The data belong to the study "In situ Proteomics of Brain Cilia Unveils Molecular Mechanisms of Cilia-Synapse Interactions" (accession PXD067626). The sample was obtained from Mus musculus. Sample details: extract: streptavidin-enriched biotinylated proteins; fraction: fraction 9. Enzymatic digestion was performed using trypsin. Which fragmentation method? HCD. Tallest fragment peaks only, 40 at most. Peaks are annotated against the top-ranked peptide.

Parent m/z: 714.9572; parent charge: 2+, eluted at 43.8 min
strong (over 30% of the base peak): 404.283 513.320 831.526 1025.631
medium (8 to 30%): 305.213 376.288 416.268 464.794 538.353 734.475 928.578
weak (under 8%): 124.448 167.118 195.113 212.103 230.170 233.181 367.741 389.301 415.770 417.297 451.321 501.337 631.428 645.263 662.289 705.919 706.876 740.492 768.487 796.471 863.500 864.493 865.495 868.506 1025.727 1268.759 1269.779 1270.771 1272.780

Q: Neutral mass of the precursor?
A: The m/z less the proton mass (1.00728), all multiplied by 2, is 1427.900 Da.

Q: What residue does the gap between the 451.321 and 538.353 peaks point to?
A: A difference of 87.032 is observed; it matches serine (S), residue mass 87.032.

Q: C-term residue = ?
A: That is lysine (K).

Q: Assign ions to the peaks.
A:
167.118 int. PP-CO
195.113 int. PP
305.213 tag ion
367.741 y4^2
376.288 a1
404.283 b1
416.268 y5^2
451.321 y1
464.794 y6^2
501.337 b2
513.320 y7^2
538.353 y2
734.475 y4
831.526 y5
928.578 y6
1025.631 y7

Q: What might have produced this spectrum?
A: (tmtpro)-VPPPPVSK(tmtpro) (99%)

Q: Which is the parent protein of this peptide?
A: Rho GTPase-activating protein 21 (Arhgap21, Q6DFV3), residues 622 to 629.